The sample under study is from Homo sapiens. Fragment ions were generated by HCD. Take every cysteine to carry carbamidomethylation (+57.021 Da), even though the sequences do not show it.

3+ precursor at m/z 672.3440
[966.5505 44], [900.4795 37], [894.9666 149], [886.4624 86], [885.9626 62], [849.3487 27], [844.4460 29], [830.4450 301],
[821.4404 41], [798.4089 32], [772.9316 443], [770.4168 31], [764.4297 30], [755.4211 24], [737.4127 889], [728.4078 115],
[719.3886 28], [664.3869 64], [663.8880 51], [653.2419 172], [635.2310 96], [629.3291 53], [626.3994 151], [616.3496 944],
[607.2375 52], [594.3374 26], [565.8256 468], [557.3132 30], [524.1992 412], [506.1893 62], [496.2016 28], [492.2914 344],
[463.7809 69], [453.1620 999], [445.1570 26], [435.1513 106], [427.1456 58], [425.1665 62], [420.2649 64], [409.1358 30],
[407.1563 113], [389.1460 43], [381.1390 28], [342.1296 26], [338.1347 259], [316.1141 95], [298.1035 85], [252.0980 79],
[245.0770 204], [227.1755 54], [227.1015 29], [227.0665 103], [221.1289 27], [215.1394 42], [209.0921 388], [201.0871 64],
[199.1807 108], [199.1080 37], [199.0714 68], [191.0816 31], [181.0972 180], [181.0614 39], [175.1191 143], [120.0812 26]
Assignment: EPEDAELTFGSGRPQLLR
Match probability: 99%
Not ruled out: none found
Mods: none | Chemical formula: C87H139N25O30 | Calculated mass: 2014.0120 Da | Precursor error: -0.9 ppm | Matched intensity: 85% | From protein: KN motif and ankyrin repeat domain-containing protein 4 (KANK4, Q5T7N3) | Neutral mass: 2014.010 Da | Order not fixed by the main ion series: E6-L7, G12-R13, P14-L17
Labelled peaks: 120.0812: F immonium, 175.1191: y1, 199.1080: a2, 199.1807: LL-CO internal, 201.0871: AE internal, 209.0921: b2-H2O, 215.1394: LT internal, 227.0665: ED-H2O internal, 227.1015: b2, 227.1755: LL internal, 245.0770: ED internal, 298.1035: EDA-H2O internal, 316.1141: EDA internal, 338.1347: b3-H2O, 342.1296: PED internal, 420.2649: y7 2+, 445.1570: EDAE internal, 453.1620: b4-H2O, 463.7809: y8 2+, 492.2914: y9 2+, 524.1992: b5-H2O, 557.3132: y10-NH3 2+, 565.8256: y10 2+, 616.3496: y11 2+, 626.3994: y5, 629.3291: y17 3+, 653.2419: b6-H2O, 663.8880: y12-H2O 2+, 664.3869: y12-H2O 2+ isotope, 728.4078: y13-H2O 2+, 737.4127: y13 2+, 772.9316: y14 2+, 821.4404: y15-H2O 2+, 830.4450: y15 2+, 885.9626: y16-H2O 2+, 886.4624: y16-H2O 2+ isotope, 894.9666: y16 2+, 966.5505: y9-NH3